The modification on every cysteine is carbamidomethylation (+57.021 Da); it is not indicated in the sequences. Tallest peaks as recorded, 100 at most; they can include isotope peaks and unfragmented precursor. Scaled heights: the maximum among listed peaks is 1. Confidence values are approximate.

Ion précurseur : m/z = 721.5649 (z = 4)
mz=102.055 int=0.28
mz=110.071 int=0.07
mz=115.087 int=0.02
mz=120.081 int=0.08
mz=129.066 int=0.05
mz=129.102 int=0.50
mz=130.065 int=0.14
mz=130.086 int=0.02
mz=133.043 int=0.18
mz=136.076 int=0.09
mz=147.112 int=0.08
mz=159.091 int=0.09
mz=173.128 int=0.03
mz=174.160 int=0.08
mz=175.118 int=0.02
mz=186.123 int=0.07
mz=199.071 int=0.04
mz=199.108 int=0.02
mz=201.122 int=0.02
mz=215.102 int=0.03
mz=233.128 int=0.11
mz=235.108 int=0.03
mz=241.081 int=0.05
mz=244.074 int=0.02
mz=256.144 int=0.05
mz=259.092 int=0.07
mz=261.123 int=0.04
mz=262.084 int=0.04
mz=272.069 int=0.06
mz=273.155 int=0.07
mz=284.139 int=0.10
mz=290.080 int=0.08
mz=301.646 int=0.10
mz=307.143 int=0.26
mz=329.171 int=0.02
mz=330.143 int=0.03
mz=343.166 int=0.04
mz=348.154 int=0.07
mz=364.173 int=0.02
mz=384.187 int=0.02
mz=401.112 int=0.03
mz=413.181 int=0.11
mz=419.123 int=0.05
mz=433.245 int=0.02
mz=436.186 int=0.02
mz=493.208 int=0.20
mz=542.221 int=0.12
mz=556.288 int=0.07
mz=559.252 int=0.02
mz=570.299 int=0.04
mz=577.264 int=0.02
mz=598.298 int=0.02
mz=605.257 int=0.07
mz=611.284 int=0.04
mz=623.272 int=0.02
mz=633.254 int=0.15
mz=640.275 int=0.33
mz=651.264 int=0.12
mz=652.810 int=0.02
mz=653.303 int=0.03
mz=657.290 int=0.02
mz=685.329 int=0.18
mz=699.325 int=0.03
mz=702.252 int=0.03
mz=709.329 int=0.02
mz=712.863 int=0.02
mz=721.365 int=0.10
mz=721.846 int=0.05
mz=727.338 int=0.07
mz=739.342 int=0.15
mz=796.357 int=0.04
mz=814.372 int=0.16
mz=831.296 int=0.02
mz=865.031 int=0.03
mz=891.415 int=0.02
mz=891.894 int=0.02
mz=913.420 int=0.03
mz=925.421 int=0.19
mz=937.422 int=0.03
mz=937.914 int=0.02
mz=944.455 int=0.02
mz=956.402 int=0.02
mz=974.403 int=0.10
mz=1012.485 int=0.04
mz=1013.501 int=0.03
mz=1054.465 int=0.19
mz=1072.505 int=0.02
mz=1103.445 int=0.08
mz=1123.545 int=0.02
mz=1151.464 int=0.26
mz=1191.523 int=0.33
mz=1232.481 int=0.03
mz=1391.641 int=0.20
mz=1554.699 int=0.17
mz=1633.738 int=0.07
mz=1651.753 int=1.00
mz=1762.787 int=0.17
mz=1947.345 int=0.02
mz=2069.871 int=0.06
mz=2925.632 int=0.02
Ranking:
1. SGKPWEECEEPYSLHEWVFGECK	0.99
Theoretical neutral mass: 2882.2316 Da
Error: -0.4 ppm
Bond coverage: 19 of 22
Specificity: one end was not made by the enzyme
Peak annotations:
102.055	Imm-E
110.071	Imm-H
120.081	Imm-F
129.102	y(1)-H2O
130.086	y(1)-NH3
133.043	Imm-C(cam)
136.076	Imm-Y
147.112	y(1)
159.091	Imm-W
173.128	internal SL-CO
186.123	internal GK
201.122	internal SL
233.128	internal PY-CO
241.081	internal EE-H2O
256.144	internal PW-CO
259.092	internal EE
261.123	internal PY
262.084	internal EC-CO
272.069	internal EC-H2O
273.155	b(3)
284.139	internal PW
290.080	internal EC
307.143	y(2)
330.143	internal PYS-H2O
343.166	b(6)²⁺
348.154	internal PYS
401.112	internal EEC-H2O
413.181	internal PWE
419.123	internal EEC
436.186	y(3)
493.208	y(4)
542.221	internal PWEE
556.288	b(5)
598.298	internal PYSLH
640.275	y(5)
652.810	y(10)²⁺
685.329	b(6)
702.252	internal PWEEC
727.338	internal PYSLHE
739.342	y(6)
796.357	b(7)-H2O
814.372	b(7)
831.296	internal PWEECE
925.421	y(7)
974.403	b(8)
1054.465	y(8)
1103.445	b(9)
1191.523	y(9)
1232.481	b(10)
1391.641	y(11)
1554.699	y(12)
1633.738	y(13)-H2O
1651.753	y(13)
1762.787	y(14)-H2O
2069.871	y(16)

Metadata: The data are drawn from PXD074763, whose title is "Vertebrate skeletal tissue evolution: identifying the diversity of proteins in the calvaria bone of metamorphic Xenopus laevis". The biological source of the sample is Xenopus laevis. Conditions of this sample: material: calvaria bone (frontoparietal); time: stage NF60 (metamorphic tadpole). The digesting enzyme was trypsin. Instrument for these spectra: Q Exactive HF-X. Processing: isotope clusters collapsed and converted to charge 1; other peaks left as measured.